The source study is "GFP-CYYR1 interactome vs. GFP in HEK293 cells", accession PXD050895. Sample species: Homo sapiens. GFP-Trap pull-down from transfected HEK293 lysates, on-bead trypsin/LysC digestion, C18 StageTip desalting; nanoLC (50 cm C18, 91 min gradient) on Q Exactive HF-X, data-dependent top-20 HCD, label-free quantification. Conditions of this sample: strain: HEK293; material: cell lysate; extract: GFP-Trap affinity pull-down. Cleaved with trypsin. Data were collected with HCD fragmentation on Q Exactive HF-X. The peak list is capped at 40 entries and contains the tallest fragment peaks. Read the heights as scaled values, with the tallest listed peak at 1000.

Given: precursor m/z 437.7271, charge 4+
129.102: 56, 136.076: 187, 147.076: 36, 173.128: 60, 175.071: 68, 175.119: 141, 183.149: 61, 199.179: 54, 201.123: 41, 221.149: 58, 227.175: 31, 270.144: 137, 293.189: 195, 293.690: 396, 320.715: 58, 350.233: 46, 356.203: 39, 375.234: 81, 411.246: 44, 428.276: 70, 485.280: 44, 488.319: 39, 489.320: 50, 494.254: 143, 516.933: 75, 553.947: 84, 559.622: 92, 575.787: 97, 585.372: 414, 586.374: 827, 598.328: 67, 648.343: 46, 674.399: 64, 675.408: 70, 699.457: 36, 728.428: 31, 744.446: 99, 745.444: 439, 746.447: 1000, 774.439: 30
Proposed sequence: AQRIEYDCELVPRR (99%)
Mods: none | Molecular formula: C74H122N24O23S | Matched intensity: 18% | Backbone bonds with an ion: 8 of 13 | Protein: Protein RCC2 (RCC2, Q9P258) | Protein positions: 298-311 | Taxon: Homo sapiens | Measured neutral mass: 1746.879 Da
Ion assignments: Imm-Y at 136.08, y8++ at 494.25, y1+ at 175.12, y9++ at 575.79, y13+++ at 559.62, y12+++ at 516.93, y3+ at 428.28, b5+ at 598.33, y5++ at 320.72, y3-NH3+ at 411.25, b3+ at 356.20